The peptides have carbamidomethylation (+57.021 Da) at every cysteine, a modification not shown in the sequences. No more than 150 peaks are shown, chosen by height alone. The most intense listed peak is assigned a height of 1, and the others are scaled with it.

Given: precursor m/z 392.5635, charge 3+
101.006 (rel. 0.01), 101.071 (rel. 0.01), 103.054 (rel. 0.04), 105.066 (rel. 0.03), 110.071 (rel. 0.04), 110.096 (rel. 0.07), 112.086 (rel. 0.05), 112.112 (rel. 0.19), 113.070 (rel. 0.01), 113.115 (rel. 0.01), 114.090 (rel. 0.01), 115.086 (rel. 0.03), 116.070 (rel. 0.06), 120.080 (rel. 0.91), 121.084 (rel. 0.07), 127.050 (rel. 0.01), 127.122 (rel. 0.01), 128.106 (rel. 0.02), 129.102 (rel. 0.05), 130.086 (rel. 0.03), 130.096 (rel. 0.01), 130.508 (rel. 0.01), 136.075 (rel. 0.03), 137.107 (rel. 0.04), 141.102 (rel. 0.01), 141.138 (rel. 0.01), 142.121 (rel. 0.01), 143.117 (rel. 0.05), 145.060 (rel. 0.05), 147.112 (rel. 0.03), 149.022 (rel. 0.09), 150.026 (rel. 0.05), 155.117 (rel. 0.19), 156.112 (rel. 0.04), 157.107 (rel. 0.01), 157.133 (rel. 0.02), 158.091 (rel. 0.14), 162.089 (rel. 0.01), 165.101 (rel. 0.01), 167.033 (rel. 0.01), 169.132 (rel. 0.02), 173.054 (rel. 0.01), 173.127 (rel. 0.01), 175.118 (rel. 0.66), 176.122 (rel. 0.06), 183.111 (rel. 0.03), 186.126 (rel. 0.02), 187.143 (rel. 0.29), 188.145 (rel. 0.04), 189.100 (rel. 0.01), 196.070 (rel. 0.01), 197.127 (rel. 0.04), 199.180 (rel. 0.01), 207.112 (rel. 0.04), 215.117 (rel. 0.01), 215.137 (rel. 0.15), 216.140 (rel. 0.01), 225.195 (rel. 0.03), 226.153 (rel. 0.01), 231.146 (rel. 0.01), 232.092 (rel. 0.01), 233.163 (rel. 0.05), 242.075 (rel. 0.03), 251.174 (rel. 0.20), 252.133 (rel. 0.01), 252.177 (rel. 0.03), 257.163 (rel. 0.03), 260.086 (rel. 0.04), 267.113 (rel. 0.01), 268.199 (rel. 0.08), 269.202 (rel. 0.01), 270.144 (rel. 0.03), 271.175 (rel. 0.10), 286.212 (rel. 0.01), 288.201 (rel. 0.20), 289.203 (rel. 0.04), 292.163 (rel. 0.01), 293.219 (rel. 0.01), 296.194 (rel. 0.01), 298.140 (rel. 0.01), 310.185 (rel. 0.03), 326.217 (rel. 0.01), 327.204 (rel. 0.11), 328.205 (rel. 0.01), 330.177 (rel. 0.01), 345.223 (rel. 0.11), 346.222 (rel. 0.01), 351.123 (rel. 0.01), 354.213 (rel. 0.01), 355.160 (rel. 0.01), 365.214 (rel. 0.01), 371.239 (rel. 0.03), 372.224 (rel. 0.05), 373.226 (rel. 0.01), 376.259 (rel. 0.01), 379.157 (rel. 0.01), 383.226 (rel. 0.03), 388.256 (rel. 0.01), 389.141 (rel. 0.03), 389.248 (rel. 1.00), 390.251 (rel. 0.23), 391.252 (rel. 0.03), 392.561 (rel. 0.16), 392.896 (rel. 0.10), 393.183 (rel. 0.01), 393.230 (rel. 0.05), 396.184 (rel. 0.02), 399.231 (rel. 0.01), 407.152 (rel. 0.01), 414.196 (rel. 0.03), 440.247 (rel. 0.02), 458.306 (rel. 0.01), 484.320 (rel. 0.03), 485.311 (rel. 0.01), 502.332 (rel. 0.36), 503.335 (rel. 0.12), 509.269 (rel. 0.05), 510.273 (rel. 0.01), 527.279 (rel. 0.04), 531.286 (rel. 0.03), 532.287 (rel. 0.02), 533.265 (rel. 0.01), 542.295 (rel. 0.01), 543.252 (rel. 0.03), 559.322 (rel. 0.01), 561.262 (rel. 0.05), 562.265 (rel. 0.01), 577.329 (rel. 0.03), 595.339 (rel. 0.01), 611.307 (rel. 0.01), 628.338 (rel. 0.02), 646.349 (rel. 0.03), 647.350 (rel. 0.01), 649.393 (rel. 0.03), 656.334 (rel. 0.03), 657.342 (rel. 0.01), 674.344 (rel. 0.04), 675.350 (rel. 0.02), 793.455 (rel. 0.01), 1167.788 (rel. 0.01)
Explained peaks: y_1 = 175.118, y_2 = 288.201, y_3 = 389.248, y_4 = 502.332, y_5 = 649.393, y_7 = 793.455, b_2 = 268.199, b_3 = 383.226, b_4 = 440.247, b_5 = 527.279, b_6 = 674.344, y_1-H2O = 157.107, y_1-NH3 = 158.091, y_2-NH3 = 271.175, y_3-H2O = 371.239, y_3-NH3 = 372.224, y_4-H2O = 484.320, b_2-NH3 = 251.174, b_3-H2O = 365.214, b_3-H2O++ = 183.111, b_5-H2O = 509.269, b_6-H2O = 656.334, a_1 = 112.112, a_6 = 646.349, parent+++ = 392.561, internal GS-H2O = 127.050, internal GS = 145.060, internal DG = 173.054, internal IT-CO = 187.143, internal IT-H2O = 197.127, internal IT = 215.137, internal DGS-H2O = 242.075, internal DGS = 260.086, internal DGSF = 407.152, Imm-R-NH3 = 112.086, Imm-F = 120.080, a_1 13C = 113.115, Imm-F 13C = 121.084, y_1 13C = 176.122, internal IT-CO 13C = 188.145, internal IT 13C = 216.140, b_2-NH3 13C = 252.177, b_2 13C = 269.202, y_2 13C = 289.203, y_3-NH3 13C = 373.226, y_3 13C = 390.251, y_3 13C2 = 391.252, parent+++ 13C = 392.896, parent+++ 13C2 = 393.230, y_4 13C = 503.335, b_5-H2O 13C = 510.273, a_6 13C = 647.350, b_6-H2O 13C = 657.342, b_6 13C = 675.350
Sequence: [+26.0157]-IKDGSFITLR
Probability correct: 0.85
Other contenders: none of these, probability 0.15
Modifications: an acetaldehyde adduct on the N-terminus
Calculated mass: 1174.6710 Da
Matched intensity: 74%
Species: Homo sapiens
Precursor neutral mass: 1174.669 Da

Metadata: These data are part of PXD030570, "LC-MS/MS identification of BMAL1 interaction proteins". Species of origin: Homo sapiens. The study examines how the circadian clock protein BMAL1 protects primate mesenchymal progenitor cells from aging by stabilizing heterochromatin and silencing LINE1. This dataset identifies BMAL1-interacting proteins by pull-down with BMAL1 as bait compared with a luciferase (Luc) control, followed by LC-MS/MS. Enzyme used for proteolysis: trypsin. The peptide ions were fragmented by HCD; the mass spectrometer was Q Exactive.